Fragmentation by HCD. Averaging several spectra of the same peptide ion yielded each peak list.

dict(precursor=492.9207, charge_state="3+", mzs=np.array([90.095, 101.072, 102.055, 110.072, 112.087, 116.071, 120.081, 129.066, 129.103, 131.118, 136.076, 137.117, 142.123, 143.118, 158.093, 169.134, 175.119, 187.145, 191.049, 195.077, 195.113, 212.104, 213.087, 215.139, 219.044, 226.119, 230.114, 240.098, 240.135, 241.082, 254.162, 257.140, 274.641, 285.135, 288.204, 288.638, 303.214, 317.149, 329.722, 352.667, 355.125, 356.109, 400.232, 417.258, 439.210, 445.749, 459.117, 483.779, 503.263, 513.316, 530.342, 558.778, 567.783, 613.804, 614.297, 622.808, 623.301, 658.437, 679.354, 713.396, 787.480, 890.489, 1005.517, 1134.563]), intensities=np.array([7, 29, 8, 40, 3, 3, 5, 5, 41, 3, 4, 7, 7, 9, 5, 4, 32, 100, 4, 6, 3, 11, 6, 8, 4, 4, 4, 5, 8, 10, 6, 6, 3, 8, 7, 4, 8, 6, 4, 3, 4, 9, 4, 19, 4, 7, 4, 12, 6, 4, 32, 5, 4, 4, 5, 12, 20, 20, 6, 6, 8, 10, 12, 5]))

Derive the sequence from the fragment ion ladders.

The precursor, m/z 492.9207 with charge state 3+, has neutral mass 1475.740 Da.

The y series goes from the C-terminus, and its starting value is water plus a proton (19.018):
y1 175.119: +156.101 = R
y2 303.214: +128.095 = K
y3 417.258: +114.044 = N
y4 530.342: +113.084 = L/I
y5 658.437: +128.095 = K
y6 787.480: +129.043 = E
y7 890.489: +103.009 = C
y8 1005.517: +115.028 = D
y9 1134.563: +129.046 = E
Spacing between the final y ion and MH+: 342.18 = a gap that fits R + W (order open)

From these steps alone: [gap 342.18]EDCEKLNKR. L stands for leucine or isoleucine, which have the same mass.

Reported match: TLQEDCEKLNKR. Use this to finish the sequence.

TLQ accounts for the 342.18 gap (calc. 342.190).
Calculated mass 1475.740 Da; observed 1475.740 Da.

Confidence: high, 99%
Assignments: y1 (175.119), y2 (303.214), y3 (417.258), y4 (530.342), y5 (658.437), y5++ (329.722), y6 (787.480), y7 (890.489), y7++ (445.749), y8 (1005.517), y8++ (503.263), y9 (1134.563), y9++ (567.783), b2 (215.139), y1-NH3 (158.093), y3-NH3 (400.232), y4-NH3 (513.316), y9-H2O++ (558.778), y10-H2O++ (622.808), y10-NH3++ (623.301), y11-H2O++ (679.354), a2 (187.145), int. DC-CO (191.049), int. DC (219.044), imm Q (101.072), imm E (102.055), imm R-NH3 (112.087)